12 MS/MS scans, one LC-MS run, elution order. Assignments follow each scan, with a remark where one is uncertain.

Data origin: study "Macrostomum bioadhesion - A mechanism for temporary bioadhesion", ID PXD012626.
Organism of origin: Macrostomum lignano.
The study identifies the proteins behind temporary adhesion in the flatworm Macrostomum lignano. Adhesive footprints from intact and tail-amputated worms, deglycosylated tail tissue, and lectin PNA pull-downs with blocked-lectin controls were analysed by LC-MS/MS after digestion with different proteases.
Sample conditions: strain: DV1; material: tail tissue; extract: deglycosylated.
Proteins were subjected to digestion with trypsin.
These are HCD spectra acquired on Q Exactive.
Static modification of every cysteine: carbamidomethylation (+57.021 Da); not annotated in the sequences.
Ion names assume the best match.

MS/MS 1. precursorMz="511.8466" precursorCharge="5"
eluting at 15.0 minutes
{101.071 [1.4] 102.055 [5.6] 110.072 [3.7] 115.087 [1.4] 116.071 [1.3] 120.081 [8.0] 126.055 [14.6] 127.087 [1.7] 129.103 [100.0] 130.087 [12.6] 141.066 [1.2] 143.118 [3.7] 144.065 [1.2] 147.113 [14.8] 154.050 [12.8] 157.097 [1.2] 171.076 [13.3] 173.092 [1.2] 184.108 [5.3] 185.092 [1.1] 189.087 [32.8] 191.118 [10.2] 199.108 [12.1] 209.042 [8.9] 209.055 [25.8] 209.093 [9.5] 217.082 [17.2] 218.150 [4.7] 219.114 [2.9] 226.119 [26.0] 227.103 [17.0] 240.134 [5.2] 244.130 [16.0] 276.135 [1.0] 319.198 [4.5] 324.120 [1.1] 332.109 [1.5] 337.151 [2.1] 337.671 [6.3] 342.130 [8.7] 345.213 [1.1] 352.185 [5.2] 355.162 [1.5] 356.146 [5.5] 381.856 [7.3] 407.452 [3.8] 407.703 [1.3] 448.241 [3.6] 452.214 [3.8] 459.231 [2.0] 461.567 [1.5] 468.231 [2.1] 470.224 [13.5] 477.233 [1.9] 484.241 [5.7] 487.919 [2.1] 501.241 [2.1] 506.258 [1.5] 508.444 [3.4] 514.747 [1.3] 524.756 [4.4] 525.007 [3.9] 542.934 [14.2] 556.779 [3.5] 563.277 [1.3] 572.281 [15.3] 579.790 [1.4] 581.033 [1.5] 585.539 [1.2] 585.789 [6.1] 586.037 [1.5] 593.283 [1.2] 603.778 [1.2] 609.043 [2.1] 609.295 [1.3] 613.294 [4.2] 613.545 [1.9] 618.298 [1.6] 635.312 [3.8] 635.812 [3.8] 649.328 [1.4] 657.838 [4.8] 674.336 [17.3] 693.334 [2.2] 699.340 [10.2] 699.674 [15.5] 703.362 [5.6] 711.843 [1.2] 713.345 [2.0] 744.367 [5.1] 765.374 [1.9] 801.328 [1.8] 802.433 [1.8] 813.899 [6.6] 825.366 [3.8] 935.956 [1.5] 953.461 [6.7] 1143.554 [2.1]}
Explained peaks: y1 +K = 147.113, y2 +A = 218.150, y3 +T = 319.198, y4 +E = 448.241, y6 +PE = 674.336, y6^2+ = 337.671, y7 +K = 802.433, y8^2+ +D = 459.231, y10 +PE = 1143.554, y10^2+ = 572.281, y10^3+ = 381.856, y13^2+ +EEK = 765.374, y14^2+ +P = 813.899, y14^3+ = 542.934, y18^3+ = 699.340, b2 +SE = 217.082, b3 +D = 332.109, b7 = 801.328, y1-H2O = 129.103, y1-NH3 = 130.087, y9-H2O^2+ = 514.747, y10-H2O^2+ = 563.277, a2 = 189.087, prec-NH3^5+ = 508.444, internal PED-H2O = 324.120, internal PED = 342.130, internal PEE = 356.146, internal EDKP = 470.224, internal KPEE = 484.241, imm(E) = 102.055, y18^3+ isotope = 699.674
ID: SEDKPEDKPEEKPEDKPEETAK
Est. probability: 0.99
Other candidates: none

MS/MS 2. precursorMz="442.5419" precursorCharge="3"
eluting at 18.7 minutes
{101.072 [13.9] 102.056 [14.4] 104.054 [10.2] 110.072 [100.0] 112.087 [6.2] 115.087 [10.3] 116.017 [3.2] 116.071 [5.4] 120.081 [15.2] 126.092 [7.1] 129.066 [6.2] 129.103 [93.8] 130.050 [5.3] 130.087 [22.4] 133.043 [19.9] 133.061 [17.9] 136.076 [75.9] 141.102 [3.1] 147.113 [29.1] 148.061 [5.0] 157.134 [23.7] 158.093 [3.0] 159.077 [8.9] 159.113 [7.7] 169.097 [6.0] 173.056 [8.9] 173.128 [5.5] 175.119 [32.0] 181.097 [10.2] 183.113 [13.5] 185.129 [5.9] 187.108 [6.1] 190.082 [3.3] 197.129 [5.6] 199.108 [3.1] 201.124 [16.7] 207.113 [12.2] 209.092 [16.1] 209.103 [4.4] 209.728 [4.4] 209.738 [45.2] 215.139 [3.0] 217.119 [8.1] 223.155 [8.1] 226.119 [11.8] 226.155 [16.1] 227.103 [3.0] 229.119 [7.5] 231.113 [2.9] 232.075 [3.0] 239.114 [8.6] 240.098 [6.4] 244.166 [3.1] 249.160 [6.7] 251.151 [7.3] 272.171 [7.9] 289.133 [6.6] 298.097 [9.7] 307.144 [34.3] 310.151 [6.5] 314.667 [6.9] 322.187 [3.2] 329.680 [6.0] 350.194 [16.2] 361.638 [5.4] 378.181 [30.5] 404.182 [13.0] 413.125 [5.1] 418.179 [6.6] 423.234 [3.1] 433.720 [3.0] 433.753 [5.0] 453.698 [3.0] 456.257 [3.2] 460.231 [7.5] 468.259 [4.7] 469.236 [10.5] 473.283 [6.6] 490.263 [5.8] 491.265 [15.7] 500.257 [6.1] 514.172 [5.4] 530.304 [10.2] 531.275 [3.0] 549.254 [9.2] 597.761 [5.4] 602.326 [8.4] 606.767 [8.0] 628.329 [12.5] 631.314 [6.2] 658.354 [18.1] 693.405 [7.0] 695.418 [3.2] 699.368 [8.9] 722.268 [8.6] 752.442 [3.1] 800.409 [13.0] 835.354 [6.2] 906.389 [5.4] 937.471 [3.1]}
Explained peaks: y1 +K = 147.113, y2 +P = 244.166, y7 = 800.409, y8 +H = 937.471, y8^2+ = 469.236, y10^2+ +CD = 606.767, y1-H2O = 129.103, y1-NH3 = 130.087, y2-H2O = 226.155, y10-H2O^2+ = 597.761, imm(H) = 110.072, imm(C(cam)) = 133.043
ID: ICDHKCPGNPK
Est. probability: 0.65
Other candidates: none

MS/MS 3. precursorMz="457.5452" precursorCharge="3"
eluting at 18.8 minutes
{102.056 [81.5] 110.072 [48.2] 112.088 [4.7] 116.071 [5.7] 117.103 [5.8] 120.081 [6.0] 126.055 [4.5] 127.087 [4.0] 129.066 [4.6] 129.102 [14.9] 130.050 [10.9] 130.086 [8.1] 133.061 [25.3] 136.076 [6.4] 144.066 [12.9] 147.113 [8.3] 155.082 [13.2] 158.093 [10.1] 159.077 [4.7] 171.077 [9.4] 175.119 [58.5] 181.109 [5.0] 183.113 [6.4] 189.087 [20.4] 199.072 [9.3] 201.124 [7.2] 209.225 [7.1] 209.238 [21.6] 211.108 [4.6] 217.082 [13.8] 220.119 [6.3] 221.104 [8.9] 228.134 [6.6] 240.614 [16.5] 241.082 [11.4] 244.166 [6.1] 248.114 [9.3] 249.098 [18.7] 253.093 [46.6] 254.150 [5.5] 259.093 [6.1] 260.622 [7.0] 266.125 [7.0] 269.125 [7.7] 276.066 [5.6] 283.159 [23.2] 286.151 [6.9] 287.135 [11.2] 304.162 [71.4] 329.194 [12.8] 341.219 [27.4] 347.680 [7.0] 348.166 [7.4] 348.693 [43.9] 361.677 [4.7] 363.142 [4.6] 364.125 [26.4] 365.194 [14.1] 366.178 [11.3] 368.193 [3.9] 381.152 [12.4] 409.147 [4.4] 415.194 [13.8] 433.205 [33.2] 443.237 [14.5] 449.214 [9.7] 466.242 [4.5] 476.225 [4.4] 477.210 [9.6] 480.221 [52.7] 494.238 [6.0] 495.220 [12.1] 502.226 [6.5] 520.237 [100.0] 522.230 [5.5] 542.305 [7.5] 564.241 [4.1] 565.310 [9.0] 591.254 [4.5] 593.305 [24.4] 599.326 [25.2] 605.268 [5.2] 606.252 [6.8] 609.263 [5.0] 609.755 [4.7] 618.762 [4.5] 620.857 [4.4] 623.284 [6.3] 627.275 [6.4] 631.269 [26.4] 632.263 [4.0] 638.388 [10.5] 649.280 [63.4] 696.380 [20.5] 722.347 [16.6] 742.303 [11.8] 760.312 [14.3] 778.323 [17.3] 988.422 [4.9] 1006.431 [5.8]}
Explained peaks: y1 +R = 175.119, y2 +E = 304.162, y3 +E = 433.205, y4 +S = 520.237, y4^2+ = 260.622, y5 +E = 649.280, y6 +E = 778.323, y8 +DL = 1006.431, b2 +VQ = 228.134, b3 +H = 365.194, b4 +D = 480.221, b4^2+ = 240.614, b5 +L = 593.305, b6 +E = 722.347, b6^2+ = 361.677, y1-NH3 = 158.093, y2-H2O = 286.151, y2-NH3 = 287.135, y3-H2O = 415.194, y4-H2O = 502.226, y5-H2O = 631.269, y6-H2O = 760.312, y6-NH3^2+ = 381.152, y8-H2O = 988.422, y10-H2O^2+ = 627.275, b2-NH3 = 211.108, b3-NH3 = 348.166, a5 = 565.310, internal ES-CO = 189.087, internal ES-H2O = 199.072, internal ES = 217.082, internal EE-H2O = 241.082, internal HD = 253.093, internal EE = 259.093, internal QH = 266.125, internal HDL = 366.178, internal QHDL = 494.238, internal HDLE = 495.220, imm(E) = 102.056, imm(H) = 110.072, imm(R-NH3) = 112.088
ID: VQHDLEESEER
Est. probability: 0.99
Other candidates: none

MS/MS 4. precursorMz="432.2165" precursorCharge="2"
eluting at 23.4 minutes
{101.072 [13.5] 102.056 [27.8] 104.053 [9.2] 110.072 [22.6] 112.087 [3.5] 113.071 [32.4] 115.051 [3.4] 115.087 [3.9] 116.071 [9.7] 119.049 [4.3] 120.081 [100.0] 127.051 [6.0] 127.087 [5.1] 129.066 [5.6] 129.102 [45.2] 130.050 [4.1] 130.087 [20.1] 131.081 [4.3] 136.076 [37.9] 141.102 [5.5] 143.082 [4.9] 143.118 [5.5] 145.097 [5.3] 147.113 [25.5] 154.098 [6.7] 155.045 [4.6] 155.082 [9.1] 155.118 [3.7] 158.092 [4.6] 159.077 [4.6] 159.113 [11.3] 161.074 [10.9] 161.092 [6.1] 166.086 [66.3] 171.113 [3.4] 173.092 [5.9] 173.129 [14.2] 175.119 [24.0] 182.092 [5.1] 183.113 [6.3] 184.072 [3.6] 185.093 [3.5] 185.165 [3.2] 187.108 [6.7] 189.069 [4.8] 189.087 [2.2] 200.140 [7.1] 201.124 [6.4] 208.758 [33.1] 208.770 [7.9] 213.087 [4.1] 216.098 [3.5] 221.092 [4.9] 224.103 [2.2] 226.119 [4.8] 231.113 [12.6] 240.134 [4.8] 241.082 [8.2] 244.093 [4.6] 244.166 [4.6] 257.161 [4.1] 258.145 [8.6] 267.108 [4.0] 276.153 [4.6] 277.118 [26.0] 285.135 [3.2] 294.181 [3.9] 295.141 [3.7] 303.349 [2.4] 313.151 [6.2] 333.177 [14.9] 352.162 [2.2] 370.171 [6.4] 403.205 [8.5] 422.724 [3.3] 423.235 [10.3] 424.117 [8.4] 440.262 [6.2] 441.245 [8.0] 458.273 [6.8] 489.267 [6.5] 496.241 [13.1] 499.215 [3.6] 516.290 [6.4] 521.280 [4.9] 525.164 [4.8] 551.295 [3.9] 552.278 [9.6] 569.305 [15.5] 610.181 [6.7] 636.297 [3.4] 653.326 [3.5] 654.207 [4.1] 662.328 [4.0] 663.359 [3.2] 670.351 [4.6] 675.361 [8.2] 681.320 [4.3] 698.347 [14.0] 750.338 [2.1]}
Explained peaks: y1 +F = 166.086, b2 +KA = 200.140, b3 +G = 257.161, b5 +PS = 441.245, b6 +Q = 569.305, b7 +E = 698.347, y2-H2O = 277.118, b2-NH3 = 183.113, b3-NH3 = 240.134, b5-H2O = 423.235, b6-H2O = 551.295, b6-NH3 = 552.278, b6-H2O^2+ = 276.153, b7-NH3 = 681.320, a7 = 670.351, internal AGP = 226.119, internal PSQ-H2O = 295.141, internal PSQ = 313.151, internal GPSQ = 370.171, imm(Q) = 101.072, imm(E) = 102.056, imm(F) = 120.081
ID: KAGPSQEF
Est. probability: 0.80
Other candidates: none

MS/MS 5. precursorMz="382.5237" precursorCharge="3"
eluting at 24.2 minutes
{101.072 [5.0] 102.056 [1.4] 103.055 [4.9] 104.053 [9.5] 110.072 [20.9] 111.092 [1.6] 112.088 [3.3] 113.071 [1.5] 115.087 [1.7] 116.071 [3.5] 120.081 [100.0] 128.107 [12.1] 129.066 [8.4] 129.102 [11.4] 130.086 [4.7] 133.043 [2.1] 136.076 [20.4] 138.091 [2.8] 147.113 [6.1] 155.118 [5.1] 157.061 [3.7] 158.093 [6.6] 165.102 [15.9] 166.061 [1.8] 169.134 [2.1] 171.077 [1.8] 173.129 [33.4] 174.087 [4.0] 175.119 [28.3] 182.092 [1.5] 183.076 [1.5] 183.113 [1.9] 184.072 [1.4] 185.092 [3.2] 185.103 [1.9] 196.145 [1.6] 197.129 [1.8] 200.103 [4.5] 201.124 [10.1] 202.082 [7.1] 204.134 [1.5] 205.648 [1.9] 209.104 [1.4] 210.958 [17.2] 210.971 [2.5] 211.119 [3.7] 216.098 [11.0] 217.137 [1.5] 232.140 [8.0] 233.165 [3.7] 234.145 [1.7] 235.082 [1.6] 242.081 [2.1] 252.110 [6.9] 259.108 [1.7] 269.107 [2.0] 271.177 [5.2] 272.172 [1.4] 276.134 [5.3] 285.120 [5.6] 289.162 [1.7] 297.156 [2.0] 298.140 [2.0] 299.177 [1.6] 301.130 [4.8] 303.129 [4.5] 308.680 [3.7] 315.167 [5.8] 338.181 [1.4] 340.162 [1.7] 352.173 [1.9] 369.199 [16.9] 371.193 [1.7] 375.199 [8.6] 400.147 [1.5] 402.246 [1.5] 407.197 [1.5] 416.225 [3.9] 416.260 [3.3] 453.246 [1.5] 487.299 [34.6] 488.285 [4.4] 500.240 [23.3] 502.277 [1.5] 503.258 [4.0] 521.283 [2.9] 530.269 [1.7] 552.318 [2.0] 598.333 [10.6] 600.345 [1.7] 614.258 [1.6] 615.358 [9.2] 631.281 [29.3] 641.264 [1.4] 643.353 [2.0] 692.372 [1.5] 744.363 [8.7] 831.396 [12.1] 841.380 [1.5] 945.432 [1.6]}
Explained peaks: y1 +R = 175.119, y2 +G = 232.140, y3 +H = 369.199, y3^2+ = 185.103, y4 +M = 500.240, y5 +M = 631.281, y6 +L = 744.363, y7 +S = 831.396, y8 +N = 945.432, b2 +VT = 201.124, b3 +N = 315.167, y1-NH3 = 158.093, y3-NH3 = 352.173, y5-NH3 = 614.258, y7-H2O^2+ = 407.197, b2-H2O = 183.113, b3-H2O = 297.156, b3-NH3 = 298.140, a2 = 173.129, internal TNS-H2O = 285.120, internal TNS = 303.129, internal MMH = 400.147, imm(M) = 104.053, imm(H) = 110.072, imm(R-NH3) = 112.088
ID: VTNSLMMHGR
Est. probability: 0.99
Other candidates: none

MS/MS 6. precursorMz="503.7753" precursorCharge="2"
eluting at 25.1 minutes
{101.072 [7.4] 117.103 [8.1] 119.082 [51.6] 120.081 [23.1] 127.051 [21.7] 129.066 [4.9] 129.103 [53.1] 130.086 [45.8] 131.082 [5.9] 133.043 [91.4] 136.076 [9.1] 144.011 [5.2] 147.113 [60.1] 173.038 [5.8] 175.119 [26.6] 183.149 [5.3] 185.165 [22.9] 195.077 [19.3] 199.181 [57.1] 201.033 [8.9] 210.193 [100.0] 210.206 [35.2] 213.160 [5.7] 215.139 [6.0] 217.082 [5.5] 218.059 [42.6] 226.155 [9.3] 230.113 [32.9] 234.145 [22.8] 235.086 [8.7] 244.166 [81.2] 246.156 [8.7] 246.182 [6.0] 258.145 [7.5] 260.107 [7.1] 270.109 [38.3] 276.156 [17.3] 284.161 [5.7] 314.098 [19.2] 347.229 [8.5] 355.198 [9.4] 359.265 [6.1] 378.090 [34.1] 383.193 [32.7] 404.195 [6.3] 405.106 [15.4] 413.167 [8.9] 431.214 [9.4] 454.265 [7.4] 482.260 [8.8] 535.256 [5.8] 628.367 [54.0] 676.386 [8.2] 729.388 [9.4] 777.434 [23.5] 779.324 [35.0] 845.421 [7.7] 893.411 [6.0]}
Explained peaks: y1 +K = 147.113, y2 +S = 234.145, y3 +L = 347.229, y6 +SIE = 676.386, y7 +T = 777.434, b2 +TQ = 230.113, y1-H2O = 129.103, y1-NH3 = 130.086, imm(Q) = 101.072
ID: TQTSIELSK
Est. probability: 0.75
Other candidates: none

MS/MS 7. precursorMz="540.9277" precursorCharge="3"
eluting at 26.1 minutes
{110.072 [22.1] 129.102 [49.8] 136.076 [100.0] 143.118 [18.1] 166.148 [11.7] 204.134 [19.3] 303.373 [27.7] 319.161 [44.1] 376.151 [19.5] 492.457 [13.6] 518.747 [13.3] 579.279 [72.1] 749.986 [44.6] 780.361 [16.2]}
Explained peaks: y2 +GK = 204.134, y3 +D = 319.161, y5 +PY = 579.279, b8 = 780.361, y1-H2O = 129.102, a2 = 143.118, internal PYD = 376.151, imm(H) = 110.072, imm(Y) = 136.076
ID: VAEGHTNAYVPYDGK
Est. probability: 0.90
Other candidates: none

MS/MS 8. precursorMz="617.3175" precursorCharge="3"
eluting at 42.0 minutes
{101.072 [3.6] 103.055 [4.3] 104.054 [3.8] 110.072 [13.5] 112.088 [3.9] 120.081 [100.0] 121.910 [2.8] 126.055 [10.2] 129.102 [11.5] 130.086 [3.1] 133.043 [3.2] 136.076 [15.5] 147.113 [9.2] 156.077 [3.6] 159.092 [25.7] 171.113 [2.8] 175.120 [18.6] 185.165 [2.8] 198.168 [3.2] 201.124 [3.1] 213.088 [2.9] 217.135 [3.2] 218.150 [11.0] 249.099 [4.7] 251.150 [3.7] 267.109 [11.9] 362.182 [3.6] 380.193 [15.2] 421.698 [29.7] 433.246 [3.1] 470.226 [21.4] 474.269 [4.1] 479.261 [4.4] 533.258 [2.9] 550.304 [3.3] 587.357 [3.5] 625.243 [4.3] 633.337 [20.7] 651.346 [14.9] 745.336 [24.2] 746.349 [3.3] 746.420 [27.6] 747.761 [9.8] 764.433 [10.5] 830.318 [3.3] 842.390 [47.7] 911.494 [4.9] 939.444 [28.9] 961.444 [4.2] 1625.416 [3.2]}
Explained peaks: y1 +K = 147.113, y2 +A = 218.150, y5 +EGE = 533.258, y7 +PD = 745.336, y8 +P = 842.390, y8^2+ = 421.698, y9 +P = 939.444, y9^2+ = 470.226, b2 +EH = 267.109, b3 +L = 380.193, b4 +V = 479.261, b5 +A = 550.304, b6 +T = 651.346, b7 +L = 764.433, b8 +F = 911.494, y1-H2O = 129.102, y1-NH3 = 130.086, y2-NH3 = 201.124, b2-H2O = 249.099, b3-H2O = 362.182, b6-H2O = 633.337, b7-H2O = 746.420, internal VA = 171.113, internal PD = 213.088, internal HL = 251.150, internal ATLF = 433.246, imm(H) = 110.072, imm(F) = 120.081
ID: EHLVATLFPPPDEGEAK
Est. probability: 0.99
Other candidates: none

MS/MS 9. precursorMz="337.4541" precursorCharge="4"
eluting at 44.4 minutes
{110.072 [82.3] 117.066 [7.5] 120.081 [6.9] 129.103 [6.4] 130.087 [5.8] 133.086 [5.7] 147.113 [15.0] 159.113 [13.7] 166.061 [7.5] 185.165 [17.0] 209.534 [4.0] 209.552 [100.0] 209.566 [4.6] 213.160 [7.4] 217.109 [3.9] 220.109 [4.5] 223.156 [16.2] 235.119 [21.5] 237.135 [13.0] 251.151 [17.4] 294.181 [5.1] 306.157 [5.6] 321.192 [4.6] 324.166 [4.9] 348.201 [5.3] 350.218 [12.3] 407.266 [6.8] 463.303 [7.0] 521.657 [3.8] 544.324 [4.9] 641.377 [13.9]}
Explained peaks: y1 +K = 147.113, y2 +F = 294.181, y3 +L = 407.266, y4 +H = 544.324, y5 +P = 641.377, y5^2+ = 321.192, y1-H2O = 129.103, y1-NH3 = 130.087, a2 = 117.066, internal SVH-H2O = 306.157, internal SVH = 324.166, internal LPH = 348.201, internal VHI = 350.218, internal HIVL = 463.303, imm(H) = 110.072, imm(F) = 120.081
ID: GSVHIVLPHLFK
Est. probability: 0.90
Other candidates: none

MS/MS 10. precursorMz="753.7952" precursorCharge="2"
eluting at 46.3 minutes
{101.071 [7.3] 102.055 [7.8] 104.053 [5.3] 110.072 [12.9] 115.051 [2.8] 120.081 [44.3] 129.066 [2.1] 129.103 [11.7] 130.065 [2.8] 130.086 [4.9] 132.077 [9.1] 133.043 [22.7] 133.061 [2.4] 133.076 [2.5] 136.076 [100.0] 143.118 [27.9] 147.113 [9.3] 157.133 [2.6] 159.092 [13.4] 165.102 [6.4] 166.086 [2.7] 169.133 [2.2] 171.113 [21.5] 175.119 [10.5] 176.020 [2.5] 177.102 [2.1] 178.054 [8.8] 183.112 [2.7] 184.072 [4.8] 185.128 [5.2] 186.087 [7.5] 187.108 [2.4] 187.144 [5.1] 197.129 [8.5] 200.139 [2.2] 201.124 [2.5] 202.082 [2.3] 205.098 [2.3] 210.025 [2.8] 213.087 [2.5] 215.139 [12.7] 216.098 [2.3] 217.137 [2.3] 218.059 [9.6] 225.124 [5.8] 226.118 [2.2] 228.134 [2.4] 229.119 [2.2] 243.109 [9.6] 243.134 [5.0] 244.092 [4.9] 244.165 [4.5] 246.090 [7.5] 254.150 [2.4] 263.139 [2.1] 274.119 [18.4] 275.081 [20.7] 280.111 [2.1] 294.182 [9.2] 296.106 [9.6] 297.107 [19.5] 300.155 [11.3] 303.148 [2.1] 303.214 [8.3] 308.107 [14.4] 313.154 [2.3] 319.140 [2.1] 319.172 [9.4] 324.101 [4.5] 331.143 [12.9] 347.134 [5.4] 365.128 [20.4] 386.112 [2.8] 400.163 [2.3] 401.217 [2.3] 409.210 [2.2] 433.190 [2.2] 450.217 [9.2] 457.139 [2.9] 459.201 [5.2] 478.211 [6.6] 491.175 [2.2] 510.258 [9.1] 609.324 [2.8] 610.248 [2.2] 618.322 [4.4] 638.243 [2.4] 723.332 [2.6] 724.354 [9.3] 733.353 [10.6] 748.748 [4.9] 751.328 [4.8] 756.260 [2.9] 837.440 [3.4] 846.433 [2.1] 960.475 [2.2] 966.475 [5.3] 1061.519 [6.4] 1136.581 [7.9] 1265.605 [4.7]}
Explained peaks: y2 +YD = 297.107, y3 +C = 457.139, y7 = 756.260, b2 +FC = 308.107, b3 +G = 365.128, b4 +I = 478.211, b5 +C = 638.243, b6 +L = 751.328, a2 = 280.111, a4 = 450.217, a5 = 610.248, a6 = 723.332, internal GQG = 243.109, internal GGC = 275.081, internal CGI = 331.143, internal CLGQ = 459.201, internal CGIC = 491.175, imm(Q) = 101.071, imm(F) = 120.081, imm(C(cam)) = 133.043, imm(Y) = 136.076
ID: FCGICLGQGGCYD
Est. probability: 0.85
Other candidates: none
Further peaks fit a co-eluting peptide: ELGFTNIDAIDGSR/2 at m/z 754.37, with y1 = 175.119, b2 = 243.134, b3 = 300.155, y3 = 319.172, y6 = 618.322, y8 = 846.433, y9 = 960.475, y10 = 1061.519, y12 = 1265.605

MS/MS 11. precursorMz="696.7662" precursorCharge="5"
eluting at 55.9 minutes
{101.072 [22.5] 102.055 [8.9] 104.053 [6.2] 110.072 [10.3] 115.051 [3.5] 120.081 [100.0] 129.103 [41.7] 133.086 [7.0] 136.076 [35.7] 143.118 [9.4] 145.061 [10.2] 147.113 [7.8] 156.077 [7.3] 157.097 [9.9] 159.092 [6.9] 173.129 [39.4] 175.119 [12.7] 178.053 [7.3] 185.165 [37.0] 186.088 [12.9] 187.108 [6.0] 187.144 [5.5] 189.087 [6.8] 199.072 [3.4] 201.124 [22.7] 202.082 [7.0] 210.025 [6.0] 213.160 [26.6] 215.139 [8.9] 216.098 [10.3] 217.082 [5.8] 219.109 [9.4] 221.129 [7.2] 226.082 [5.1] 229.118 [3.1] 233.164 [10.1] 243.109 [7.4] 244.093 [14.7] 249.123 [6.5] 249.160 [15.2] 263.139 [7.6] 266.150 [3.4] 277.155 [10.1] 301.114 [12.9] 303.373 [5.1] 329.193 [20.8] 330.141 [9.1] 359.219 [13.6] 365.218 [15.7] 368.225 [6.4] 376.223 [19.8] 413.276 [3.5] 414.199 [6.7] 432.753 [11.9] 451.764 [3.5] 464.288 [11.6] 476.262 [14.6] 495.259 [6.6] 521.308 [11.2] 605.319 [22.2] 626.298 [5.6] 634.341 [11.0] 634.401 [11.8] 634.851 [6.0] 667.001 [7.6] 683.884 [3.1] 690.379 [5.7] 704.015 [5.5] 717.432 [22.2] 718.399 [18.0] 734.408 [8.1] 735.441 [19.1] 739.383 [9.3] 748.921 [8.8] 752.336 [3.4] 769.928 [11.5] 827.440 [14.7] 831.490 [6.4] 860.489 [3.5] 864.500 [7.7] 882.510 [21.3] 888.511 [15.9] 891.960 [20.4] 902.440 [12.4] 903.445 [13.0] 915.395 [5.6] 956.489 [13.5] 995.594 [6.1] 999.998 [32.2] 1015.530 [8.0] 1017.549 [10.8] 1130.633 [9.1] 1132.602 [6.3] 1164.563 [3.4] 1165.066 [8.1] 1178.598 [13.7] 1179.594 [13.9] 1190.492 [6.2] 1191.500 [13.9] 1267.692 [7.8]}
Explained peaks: none made
ID: no confident match

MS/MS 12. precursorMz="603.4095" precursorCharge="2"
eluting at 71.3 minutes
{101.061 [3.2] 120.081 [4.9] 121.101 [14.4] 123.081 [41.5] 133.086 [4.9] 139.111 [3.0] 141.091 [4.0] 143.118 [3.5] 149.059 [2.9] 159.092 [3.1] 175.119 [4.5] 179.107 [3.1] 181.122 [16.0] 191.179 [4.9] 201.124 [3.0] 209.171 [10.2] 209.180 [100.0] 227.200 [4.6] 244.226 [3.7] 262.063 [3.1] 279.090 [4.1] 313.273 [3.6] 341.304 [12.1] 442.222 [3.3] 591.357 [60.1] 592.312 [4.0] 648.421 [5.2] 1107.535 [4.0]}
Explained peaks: none made
ID: no confident match